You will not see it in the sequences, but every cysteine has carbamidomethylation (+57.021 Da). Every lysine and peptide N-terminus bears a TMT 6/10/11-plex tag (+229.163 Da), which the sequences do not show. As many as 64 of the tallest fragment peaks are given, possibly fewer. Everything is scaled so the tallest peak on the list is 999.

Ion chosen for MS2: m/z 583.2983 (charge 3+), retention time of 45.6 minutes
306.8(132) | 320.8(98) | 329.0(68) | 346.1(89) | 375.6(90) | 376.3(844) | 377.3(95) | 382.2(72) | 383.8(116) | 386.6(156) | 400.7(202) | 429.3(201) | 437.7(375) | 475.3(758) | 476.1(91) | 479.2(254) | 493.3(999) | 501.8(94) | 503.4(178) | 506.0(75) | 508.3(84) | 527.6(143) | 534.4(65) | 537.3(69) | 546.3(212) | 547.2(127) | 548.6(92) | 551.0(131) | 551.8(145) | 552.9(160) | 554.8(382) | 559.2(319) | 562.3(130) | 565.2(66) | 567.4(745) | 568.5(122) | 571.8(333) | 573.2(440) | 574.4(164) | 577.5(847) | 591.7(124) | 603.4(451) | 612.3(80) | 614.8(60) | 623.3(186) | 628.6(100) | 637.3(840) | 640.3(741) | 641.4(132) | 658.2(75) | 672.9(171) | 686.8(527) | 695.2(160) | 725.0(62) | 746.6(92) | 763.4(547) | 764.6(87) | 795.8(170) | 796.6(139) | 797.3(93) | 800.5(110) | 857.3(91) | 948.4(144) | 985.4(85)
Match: CIHCGQCQVK [99%]
Modifications: only the fixed ones; Calculated monoisotopic mass: 1746.8733 Da; Error: -0.2 ppm; Explained intensity: 60%
Annotated peaks: b6 2+ 493.3, parent-H2O 3+ 577.5, y1 376.3, b8 2+ 637.3, y2 or a2 475.3, b3 640.3, y4 763.4, b9 2+ 686.8, y3 603.4, b7 2+ 573.2, y7 2+ 554.8, b4 2+ 400.7, b5 2+ 429.3, y8 2+ 623.3, b2 503.4, y6 948.4, b3 iso1 641.4, b4 800.5, b3 2+ 320.8, y1 iso1 377.3, y4 iso1 764.6, b6 985.4, a3 612.3, y4 2+ 382.2

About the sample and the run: Sample source (organism): Paratrimastix pyriformis. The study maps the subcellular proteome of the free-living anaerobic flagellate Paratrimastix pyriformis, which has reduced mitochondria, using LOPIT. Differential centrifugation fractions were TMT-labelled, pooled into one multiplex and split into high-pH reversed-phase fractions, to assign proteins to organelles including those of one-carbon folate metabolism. Recorded for this sample: material: cells; tmt channels: differential centrifugation subcellular fractions (LOPIT). The peptides come from proteins digested with trypsin. Instrument: Orbitrap Fusion; fragmentation: CID. Fragments were measured at unit resolution, so match them within 0.5 m/z.